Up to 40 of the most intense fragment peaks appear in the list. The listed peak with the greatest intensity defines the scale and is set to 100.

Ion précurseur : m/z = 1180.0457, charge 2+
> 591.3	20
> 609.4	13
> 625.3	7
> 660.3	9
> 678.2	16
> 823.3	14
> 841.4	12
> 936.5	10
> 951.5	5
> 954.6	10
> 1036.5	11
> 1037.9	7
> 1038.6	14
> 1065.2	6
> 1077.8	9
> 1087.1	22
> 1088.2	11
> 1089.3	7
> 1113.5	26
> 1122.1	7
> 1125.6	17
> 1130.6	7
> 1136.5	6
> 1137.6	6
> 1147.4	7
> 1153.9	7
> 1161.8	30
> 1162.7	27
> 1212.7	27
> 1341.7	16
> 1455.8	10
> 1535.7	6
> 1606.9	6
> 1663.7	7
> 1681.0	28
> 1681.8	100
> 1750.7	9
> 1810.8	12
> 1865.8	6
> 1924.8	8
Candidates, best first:
1. SVTFNEPENESSSQDVDELVK(+6.02) (confidence 0.99)
Monoisotopic mass: 2358.0806 Da
Precursor error: -1.6 ppm
Backbone bonds with an ion: 15 of 20
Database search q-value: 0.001
Species: Saccharomyces cerevisiae
Observed mass: 2358.077 Da
Order not shown by the fragments: P7-E8, D15-V16, E18-K21
Annotation:
591.3 y5-H2O
609.4 y5
660.3 b6-H2O
678.2 b6
823.3 y7
841.4 y15++
951.5 y8
1036.5 y18++
1038.6 y9
1087.1 y19++
1125.6 y10
1130.6 b10-NH3
1136.5 y20++
1147.4 b10
1212.7 y11
1341.7 y12
1455.8 y13
1663.7 y15-H2O
1681.8 y15
1750.7 b16
1810.8 y16
1865.8 b17
1924.8 y17

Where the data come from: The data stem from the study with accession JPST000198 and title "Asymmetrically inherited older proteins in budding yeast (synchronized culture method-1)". The origin of the sample is Saccharomyces cerevisiae. Sample conditions: material: mother cells; treatment: alpha-factor synchronization; time: one cell cycle after G1 release; fraction: fraction 1. Proteins were digested with trypsin. Data were collected on LTQ Orbitrap. Fragment tolerance: 0.5 m/z.